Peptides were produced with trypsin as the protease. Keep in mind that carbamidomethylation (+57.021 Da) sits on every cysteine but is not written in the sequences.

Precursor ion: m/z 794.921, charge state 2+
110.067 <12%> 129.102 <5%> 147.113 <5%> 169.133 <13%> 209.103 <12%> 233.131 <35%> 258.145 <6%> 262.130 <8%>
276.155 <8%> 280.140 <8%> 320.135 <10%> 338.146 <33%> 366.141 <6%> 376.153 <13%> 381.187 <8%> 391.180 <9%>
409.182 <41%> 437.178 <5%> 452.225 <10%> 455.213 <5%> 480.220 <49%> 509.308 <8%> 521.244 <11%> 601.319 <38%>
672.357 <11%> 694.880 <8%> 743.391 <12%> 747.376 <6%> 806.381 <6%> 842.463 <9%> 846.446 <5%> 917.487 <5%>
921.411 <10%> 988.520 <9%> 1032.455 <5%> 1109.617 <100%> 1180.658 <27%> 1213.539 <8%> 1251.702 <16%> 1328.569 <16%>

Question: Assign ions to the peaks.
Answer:
y1-H2O+ 129.102
y1+ 147.113
int HA 209.103
y2-H2O+ 258.145
y2+ 276.155
int HAA 280.140
b3-H2O+ 320.135
b3+ 338.146
a4+ 381.187
b4+ 409.182
a5+ 452.225
int PVEE 455.213
b5+ 480.220
int PAVVAA 509.308
y5+ 601.319
y6+ 672.357
y14++ 694.880
y7+ 743.391
b8+ 747.376
y8+ 842.463
b9+ 846.446
b10+ 917.487
b11+ 988.520
y11+ 1109.617
y12+ 1180.658
y13+ 1251.702

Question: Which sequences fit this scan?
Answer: AEHAAPAVVAAPVEEK, probability 0.99

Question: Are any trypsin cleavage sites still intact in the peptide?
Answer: Missed cleavages: none.